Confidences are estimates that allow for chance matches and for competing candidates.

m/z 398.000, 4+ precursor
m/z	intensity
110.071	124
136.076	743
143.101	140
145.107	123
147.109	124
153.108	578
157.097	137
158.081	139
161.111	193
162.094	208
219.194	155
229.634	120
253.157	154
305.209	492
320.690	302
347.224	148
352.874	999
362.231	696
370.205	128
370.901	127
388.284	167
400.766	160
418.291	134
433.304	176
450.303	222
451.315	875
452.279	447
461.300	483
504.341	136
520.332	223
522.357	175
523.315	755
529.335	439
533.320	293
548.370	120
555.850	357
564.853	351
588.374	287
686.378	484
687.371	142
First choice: [iTRAQ8plex]-GVAGTVLVHK[iTRAQ8plex]
Estimated confidence: 90%
Intensity explained: 41% | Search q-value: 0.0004 | Source protein: 2-phosphoglycerate dehydratase (PHATRDRAFT_42962, B7FQ57) | Position in protein: 151-160 | Protein's organism: Phaeodactylum tricornutum
Interpreted peaks:
mz,ion
110.071,immonium H
305.209,intact tag
362.231,b1
400.766,y4 2+
433.304,a2
450.303,y5 2+
451.315,y1
461.300,b2
504.341,a3
520.332,y7-H2O 2+
529.335,y7 2+
555.850,y8-H2O 2+
564.853,y8 2+
588.374,y2

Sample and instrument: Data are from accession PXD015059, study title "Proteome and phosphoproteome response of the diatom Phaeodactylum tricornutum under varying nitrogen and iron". Taxonomy: Phaeodactylum tricornutum. Conditions of this sample: material: cells. Proteolysis: trypsin. MS used: LTQ Orbitrap Velos.